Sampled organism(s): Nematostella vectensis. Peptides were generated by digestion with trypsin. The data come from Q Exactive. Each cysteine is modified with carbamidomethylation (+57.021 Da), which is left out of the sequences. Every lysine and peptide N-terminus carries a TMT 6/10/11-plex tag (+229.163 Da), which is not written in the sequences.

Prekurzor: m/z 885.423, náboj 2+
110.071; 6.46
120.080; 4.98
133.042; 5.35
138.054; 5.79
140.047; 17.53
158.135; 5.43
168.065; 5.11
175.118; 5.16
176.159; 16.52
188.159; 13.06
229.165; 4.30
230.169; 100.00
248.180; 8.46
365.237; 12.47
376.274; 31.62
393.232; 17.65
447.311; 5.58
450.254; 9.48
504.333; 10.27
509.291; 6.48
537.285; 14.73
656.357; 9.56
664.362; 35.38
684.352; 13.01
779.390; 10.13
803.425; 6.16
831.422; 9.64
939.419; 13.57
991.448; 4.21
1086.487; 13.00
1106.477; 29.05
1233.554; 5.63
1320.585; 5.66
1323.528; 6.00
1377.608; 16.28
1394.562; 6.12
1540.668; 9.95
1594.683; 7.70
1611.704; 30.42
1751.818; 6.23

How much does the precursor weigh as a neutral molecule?
1768.831 Da, obtained as 2 × (m/z − 1.00728).

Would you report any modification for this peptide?
No modifications to list.

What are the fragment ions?
376.274: y1
447.311: y2
504.333: y3
664.362: y4
779.390: y5
939.419: y6
1086.487: y7
1233.554: y8
1320.585: y9
1377.608: y10
393.232: b1
450.254: b2
537.285: b3
684.352: b4
831.422: b5
991.448: b6
1106.477: b7
1323.528: b9
1394.562: b10
365.237: a1
509.291: a3
656.357: a4
803.425: a5
120.080: F immonium
133.042: C(cam) immonium
230.169: cleaved tag

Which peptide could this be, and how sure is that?
YGSFFCDCGAK (prob. 99%)